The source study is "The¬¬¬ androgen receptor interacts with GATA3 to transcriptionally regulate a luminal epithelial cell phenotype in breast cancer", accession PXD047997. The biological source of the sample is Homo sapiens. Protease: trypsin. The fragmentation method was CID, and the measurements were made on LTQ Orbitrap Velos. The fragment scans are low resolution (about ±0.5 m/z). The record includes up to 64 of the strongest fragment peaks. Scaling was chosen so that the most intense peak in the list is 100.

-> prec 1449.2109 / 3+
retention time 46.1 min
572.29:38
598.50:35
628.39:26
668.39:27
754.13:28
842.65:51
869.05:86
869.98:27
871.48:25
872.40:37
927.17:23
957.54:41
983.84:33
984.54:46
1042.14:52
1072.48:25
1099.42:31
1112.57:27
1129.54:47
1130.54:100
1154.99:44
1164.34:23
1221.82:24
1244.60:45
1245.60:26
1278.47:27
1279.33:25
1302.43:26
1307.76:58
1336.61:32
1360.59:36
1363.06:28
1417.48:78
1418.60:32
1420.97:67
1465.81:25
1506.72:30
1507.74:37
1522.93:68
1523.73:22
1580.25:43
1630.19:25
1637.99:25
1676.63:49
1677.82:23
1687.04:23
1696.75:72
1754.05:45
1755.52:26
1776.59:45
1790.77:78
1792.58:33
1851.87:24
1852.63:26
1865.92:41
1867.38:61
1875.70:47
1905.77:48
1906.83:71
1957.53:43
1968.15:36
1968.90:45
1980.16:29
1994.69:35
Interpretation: VKLAADEDDDDDDEEDDDEDDDDDDFDDEEAEEKAPVK (confidence 99%)
PTMs: none; Molecular formula: C172H249N41O91; Calculated monoisotopic mass: 4344.6117 Da; Precursor error: -0.2 ppm; Explained intensity: 46%; Bond coverage: 18 of 37; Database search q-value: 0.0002; Source protein: Nucleophosmin (NPM1, P06748); Protein positions: 156-193; Organism: Homo sapiens; Residues the ladder does not order: V1-A4, A5-D6, E7-D8, E14-D16, D18-E19, F26-D27, A31-K38
Peak identities: 1130.54 y29+++ | 869.05 y15++ | 1417.48 b13 | 1790.77 b16 | 1522.93 y26++ | 1420.97 b25++ | 842.65 b8 | 1905.77 b17 | 1129.54 y10 | 1244.60 y11 | 1580.25 y27++ | 957.54 b9 | 1968.15 y34++ | 598.50 b6 | 1418.60 b13 13C | 1099.42 y19++ | 1506.72 y13 | 1363.06 b24++ | 754.13 y13++ | 1278.47 y22++ | 1112.57 y10-NH3 | 1245.60 y11 13C | 1302.43 b12 | 1072.48 b10 | 871.48 y8 | 1637.99 y28++ | 1851.87 y16